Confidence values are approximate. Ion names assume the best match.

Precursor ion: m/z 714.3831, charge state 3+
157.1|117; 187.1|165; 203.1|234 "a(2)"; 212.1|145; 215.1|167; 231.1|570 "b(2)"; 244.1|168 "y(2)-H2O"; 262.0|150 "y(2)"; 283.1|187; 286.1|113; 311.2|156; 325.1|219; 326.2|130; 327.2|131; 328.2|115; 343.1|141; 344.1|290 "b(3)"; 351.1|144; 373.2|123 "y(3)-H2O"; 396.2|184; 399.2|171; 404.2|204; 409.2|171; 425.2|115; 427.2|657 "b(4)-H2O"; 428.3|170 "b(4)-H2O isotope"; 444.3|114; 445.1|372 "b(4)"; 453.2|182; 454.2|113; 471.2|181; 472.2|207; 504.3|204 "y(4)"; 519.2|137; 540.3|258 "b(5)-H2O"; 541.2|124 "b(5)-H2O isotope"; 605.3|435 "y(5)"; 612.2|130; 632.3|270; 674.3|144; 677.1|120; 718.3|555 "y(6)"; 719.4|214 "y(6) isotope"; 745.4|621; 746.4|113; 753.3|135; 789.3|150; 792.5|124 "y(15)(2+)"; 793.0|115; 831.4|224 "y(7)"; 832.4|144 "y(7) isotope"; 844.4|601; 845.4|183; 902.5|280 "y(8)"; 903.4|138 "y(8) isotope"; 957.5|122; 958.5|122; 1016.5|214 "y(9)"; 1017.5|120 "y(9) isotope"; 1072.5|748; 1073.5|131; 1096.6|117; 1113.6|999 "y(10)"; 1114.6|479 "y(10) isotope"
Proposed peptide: TELTIPSGTQPNAILTLEDK
How sure: 99%
Modified residues: none; Chemical formula: C93H157N23O34; Bond coverage: 12 of 19; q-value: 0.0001; Organism: Trichodesmium erythraeum; Neutral mass: 2140.127 Da; Order not shown by the fragments: T1-E2, P6-Q10, L17-E18, D19-K20

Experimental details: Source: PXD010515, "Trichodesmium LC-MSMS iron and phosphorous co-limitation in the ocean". The material is from Trichodesmium erythraeum IMS101. Trichodesmium erythraeum IMS101 was grown under replete, iron-limited, phosphorus-limited and Fe/P co-limited conditions. Cell lines had been selected under 380 or 750 ppm CO2 for about 7 years. The study compares label-free proteomes across nutrient and CO2 treatments with three biological replicates each. Sample conditions: strain: IMS101. Digestion enzyme: trypsin. Spectra were acquired on Orbitrap Fusion. Expect fragment mass errors of up to 0.5 m/z.